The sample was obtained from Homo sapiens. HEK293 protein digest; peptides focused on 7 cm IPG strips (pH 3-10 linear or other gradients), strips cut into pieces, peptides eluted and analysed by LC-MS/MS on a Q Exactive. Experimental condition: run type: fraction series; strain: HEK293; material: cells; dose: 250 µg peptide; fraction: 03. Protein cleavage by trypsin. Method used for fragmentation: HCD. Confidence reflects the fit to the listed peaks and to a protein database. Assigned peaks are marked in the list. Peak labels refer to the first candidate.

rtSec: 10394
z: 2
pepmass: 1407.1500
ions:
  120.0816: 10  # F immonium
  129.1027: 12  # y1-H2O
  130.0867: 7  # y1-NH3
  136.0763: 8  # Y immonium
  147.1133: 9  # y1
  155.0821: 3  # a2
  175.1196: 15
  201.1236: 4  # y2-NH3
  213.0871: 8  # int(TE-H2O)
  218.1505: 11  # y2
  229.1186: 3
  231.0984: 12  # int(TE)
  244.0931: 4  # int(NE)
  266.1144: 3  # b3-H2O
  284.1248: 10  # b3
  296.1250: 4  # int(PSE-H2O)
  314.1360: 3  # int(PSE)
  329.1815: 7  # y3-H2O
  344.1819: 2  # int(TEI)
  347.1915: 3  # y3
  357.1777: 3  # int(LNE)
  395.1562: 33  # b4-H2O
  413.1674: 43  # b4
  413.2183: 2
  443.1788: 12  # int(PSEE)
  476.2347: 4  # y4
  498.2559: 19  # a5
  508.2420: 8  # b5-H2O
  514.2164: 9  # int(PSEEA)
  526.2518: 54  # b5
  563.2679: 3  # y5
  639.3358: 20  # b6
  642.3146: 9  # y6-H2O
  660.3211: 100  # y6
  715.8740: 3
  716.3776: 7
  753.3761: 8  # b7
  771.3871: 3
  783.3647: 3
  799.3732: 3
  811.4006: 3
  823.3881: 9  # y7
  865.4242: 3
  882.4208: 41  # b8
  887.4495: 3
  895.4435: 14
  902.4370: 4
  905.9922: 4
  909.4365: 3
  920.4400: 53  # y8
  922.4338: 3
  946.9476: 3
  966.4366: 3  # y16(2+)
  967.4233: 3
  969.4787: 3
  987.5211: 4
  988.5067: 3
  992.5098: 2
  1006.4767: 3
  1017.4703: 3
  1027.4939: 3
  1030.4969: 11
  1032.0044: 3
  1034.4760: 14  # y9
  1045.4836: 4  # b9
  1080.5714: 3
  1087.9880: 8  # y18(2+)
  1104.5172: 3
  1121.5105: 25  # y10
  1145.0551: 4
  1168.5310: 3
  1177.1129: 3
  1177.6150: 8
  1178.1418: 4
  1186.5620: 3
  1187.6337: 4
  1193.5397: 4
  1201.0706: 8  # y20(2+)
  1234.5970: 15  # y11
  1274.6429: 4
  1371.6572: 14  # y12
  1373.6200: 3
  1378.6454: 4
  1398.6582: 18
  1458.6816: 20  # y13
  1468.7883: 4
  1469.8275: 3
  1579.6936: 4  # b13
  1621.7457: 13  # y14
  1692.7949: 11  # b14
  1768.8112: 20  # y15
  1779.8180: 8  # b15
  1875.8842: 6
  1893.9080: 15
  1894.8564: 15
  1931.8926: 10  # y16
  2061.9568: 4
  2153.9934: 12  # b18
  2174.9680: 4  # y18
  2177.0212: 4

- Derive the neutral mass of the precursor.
  Neutral mass = 2 × (m/z − 1.00728) = 2812.285 Da.

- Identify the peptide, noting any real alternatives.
  (-17.03)-QATEILNEYFYSHLSNPYPSEEAK
Match probability: 0.99
Runners-up: none found

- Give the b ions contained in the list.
  b3, b4, b5, b6, b7, b8, b9, b13, b14, b15 and b18.

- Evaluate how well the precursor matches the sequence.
  Computed m/z 1407.1507, giving -0.5 ppm error.

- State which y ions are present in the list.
  y1, y2, y3, y4, y5, y6, y7, y8, y9, y10, y11, y12, y13, y14, y15, y16, y18 and y20.

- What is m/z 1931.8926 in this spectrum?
  That peak, m/z 1931.8926, is y16: the last 16 residues (YFYSHLSNPYPSEEAK), charge 1+.